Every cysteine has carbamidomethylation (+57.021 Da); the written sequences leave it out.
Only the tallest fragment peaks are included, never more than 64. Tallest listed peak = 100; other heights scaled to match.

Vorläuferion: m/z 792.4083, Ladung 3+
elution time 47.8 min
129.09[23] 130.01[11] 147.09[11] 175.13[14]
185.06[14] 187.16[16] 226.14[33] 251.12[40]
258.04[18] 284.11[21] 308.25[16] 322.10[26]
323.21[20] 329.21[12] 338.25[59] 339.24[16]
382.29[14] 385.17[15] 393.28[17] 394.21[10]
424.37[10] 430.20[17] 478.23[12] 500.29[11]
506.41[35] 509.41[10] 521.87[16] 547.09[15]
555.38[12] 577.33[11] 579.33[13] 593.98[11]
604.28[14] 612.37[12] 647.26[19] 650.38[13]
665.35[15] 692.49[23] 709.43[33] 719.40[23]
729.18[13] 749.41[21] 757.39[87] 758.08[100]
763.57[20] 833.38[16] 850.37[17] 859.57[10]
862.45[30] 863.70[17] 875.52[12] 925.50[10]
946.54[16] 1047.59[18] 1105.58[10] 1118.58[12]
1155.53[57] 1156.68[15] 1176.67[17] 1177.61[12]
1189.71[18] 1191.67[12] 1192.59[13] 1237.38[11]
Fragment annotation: y1+ 175.13 | y2+ 338.25 | y5+ 647.26 | y7+ 859.57 | y8+ 946.54 | y9+ 1047.59 | y11+ 1191.67 | y14++ 757.39 | b2+ 251.12 | b3+ 322.10 | b4+ 393.28 | b5+ 506.41 | b6+ 577.33 | b7+ 692.49 | b8+ 763.57 | b8++ 382.29 | b9+ 862.45 | b14++ 665.35
Peptide: LHAALADAVPPQSGTSIVHGDYR
Certainty: 0.99
Modifications: none | Elemental formula: C104H163N31O33 | Theoretical neutral mass: 2374.2030 Da | Precursor mass error: +0.0 ppm | Bonds covered: 15 of 22 | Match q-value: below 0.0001 | Protein: Acyl-CoA dehydrogenase FadE36 (fadE36, I7FMQ8) | Observed mass: 2374.203 Da | Order not fixed by the main ion series: L1-H2, P10-Q12, S13-G14, I17-V18, H19-D21

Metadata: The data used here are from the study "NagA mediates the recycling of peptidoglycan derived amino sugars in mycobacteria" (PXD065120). The sample was obtained from Mycolicibacterium smegmatis. The sample: material: whole cells; medium: Middlebrook 7H9; time: mid-exponential phase (OD600 0.8); genotype: wild type. Proteolysis: trypsin. Which instrument? Orbitrap Fusion. Fragment tolerance: 0.5 m/z.